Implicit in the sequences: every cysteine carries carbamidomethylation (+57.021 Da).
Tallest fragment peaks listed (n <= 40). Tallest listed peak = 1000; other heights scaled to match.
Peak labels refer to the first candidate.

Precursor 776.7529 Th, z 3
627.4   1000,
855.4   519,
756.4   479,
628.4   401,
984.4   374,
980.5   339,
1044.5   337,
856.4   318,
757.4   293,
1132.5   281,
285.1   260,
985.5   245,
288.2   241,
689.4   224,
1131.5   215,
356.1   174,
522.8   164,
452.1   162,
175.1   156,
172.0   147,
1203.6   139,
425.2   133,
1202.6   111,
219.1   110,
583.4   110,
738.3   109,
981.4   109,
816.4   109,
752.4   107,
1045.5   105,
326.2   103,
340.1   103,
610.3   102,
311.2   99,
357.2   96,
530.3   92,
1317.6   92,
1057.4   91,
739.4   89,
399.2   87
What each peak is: y1 +R 175.1 | y2 +L 288.2 | y4 +LE 530.3 | y5 +P 627.4 | y6 +E 756.4 | y7 +V 855.4 | y8 +E 984.4 | y9 +F 1131.5 | y10 +A 1202.6 | y11 +D 1317.6 | b2 +GN 172.0 | b3 +L 285.1 | b4 +A 356.1 | y3-H2O 399.2 | y6-H2O 738.3 | b7-NH3 or y5-NH3 610.3 | y5 13C 628.4 | y6 13C 757.4 | y7 13C 856.4 | y8 13C 985.5
Suggested sequence: GNLALSATLGLDAFEVEPLELR
Estimated confidence: high
Runners-up: none in contention
Mass error: -0.2 ppm; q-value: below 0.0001; Protein's organism: Trichodesmium erythraeum; Stretches of unproven order: G1-N2, L5-L11, L19-E20

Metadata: The sample was obtained from Trichodesmium erythraeum IMS101. Conditions of this sample: strain: IMS101. The peptides result from digestion with trypsin. These spectra were measured on Orbitrap Fusion. Low-resolution MS/MS; allow 0.5 m/z on fragment masses.